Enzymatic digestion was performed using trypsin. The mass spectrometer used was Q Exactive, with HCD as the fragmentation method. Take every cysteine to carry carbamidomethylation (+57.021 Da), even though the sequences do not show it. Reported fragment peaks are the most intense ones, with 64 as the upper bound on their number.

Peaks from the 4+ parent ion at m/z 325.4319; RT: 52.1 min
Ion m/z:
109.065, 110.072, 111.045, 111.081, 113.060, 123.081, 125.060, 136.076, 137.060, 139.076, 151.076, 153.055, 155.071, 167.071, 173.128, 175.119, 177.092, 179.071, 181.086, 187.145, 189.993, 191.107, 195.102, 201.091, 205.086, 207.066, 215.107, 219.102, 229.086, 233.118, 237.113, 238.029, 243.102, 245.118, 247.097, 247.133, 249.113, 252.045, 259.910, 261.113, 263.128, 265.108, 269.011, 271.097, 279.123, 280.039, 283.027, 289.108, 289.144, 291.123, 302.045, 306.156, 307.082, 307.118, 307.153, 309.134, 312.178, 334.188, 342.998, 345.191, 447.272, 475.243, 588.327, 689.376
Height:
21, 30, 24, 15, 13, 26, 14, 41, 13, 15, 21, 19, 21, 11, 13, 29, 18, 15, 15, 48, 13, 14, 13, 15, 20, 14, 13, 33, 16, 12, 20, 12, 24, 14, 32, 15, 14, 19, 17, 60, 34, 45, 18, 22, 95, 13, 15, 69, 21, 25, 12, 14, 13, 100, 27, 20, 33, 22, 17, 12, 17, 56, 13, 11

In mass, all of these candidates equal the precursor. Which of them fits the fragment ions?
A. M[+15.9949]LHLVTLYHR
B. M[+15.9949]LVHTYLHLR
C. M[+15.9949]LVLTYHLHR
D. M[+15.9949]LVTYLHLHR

Answer: A

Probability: 99%
Matched peaks: 175.119 -> y1 +R | 312.178 -> y2 +H | 475.243 -> y3 +Y | 588.327 -> y4 +L | 689.376 -> y5 +T | 345.191 -> y5^2+ | 334.188 -> b3-CH4SO | 447.272 -> b4-CH4SO | 247.133 -> b4-H2O^2+ | 110.072 -> imm. H | 136.076 -> imm. Y